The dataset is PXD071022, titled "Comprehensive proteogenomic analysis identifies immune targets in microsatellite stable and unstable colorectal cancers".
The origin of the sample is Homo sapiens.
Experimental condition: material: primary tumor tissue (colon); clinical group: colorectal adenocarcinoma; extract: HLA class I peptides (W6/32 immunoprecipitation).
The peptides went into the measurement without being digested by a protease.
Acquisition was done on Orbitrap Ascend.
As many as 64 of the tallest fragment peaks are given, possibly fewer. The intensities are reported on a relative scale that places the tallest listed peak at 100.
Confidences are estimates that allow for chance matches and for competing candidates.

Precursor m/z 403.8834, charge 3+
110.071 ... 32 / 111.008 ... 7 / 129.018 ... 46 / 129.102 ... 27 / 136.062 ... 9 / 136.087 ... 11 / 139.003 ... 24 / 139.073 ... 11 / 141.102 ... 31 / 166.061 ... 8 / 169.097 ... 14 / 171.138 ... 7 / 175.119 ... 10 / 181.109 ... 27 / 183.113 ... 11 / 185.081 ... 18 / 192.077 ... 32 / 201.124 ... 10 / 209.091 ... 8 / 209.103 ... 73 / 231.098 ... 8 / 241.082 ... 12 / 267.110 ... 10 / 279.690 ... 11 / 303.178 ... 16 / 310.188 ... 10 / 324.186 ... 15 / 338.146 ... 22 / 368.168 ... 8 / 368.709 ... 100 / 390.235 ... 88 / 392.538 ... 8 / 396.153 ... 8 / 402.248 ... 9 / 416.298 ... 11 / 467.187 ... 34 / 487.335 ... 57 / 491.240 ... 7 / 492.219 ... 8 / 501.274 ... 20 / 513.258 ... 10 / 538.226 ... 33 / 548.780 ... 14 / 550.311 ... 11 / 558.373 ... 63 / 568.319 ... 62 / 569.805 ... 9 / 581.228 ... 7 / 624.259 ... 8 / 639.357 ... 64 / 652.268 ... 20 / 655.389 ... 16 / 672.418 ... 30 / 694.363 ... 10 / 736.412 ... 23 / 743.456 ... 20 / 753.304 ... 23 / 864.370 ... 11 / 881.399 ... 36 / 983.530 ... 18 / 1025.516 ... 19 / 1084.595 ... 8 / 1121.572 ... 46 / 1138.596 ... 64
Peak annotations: 416.30 (y3 +RKL), 487.34 (y4 +A), 558.37 (y5 +A), 279.69 (y5^2), 672.42 (y6 +N), 743.46 (y7 +A), 501.27 (y9^2 +EE), 1138.60 (y10 +H), 569.81 (y10^2), 209.10 (b2 +AH), 338.15 (b3 +E), 467.19 (b4 +E), 538.23 (b5 +A), 652.27 (b6 +N), 655.39 (y6-NH3), 983.53 (y9-H2O), 1121.57 (y10-NH3), 181.11 (a2), 267.11 (internal-HE), 396.15 (internal-HEE), 110.07 (imm H)
Match: AHEEANAARKL
Estimated confidence: 0.99
Competing matches: none
PTMs: none | Mass error: +1.8 ppm | Matched intensity: 41% | Bonds covered: 8 of 10 | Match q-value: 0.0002 | From protein: U4/U6 small nuclear ribonucleoprotein Prp3 (PRPF3, O43395) | Residues whose order the peaks leave open: R9-L11
Probably co-isolated: APARPGPAA (2+, m/z 404.23): 169.10 (b2), 550.31 (b6), 568.32 (y6), 639.36 (y7), 736.41 (y8)